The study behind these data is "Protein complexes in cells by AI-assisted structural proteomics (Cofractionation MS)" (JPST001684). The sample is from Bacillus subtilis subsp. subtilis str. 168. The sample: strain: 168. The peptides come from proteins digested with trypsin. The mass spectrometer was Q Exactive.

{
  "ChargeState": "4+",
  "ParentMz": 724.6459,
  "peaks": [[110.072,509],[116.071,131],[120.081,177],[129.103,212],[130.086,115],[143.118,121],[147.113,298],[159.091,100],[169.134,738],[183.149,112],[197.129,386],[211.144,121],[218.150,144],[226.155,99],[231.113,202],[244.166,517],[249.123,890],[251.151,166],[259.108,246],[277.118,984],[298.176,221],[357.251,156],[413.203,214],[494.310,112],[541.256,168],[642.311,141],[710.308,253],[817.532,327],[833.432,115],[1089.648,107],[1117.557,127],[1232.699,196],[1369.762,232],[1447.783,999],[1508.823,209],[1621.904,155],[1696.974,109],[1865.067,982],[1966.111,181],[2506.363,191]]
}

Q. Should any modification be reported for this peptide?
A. Yes, this peptide has methylation on E16.

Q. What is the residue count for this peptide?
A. A total of 26 residues.

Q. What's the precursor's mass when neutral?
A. 2894.554 Da, found by subtracting 1.00728 from the m/z and multiplying the difference by 4.

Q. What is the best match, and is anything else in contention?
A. EFLPVTDQTPALTLHE[Methyl]GNTPLIHLPK
Match confidence: 0.90

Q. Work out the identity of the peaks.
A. 110.072 -> H immonium; 120.081 -> F immonium; 129.103 -> y1-H2O; 130.086 -> y1-NH3; 147.113 -> y1; 169.134 -> int PV-CO; 183.149 -> int LP-CO; 197.129 -> int PV; 211.144 -> int LP; 226.155 -> y2-H2O; 244.166 -> y2; 249.123 -> a2; 251.151 -> int LH; 259.108 -> b2-H2O; 277.118 -> b2; 298.176 -> int PVT; 357.251 -> y3; 413.203 -> int PVTD; 494.310 -> y4; 642.311 -> int PVTDQT; 817.532 -> y7; 1089.648 -> y10; 1232.699 -> y11; 1369.762 -> y12; 1696.974 -> y15; 1865.067 -> y17; 1966.111 -> y18; 2506.363 -> y23

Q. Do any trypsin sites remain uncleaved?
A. It has none.

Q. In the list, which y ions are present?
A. y1, y2, y3, y4, y7, y10, y11, y12, y15, y17, y18 and y23.

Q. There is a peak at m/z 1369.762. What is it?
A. Identity of m/z 1369.762: y12 - the last 12 residues (HEGNTPLIHLPK), charge 1+.

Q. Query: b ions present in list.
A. b2.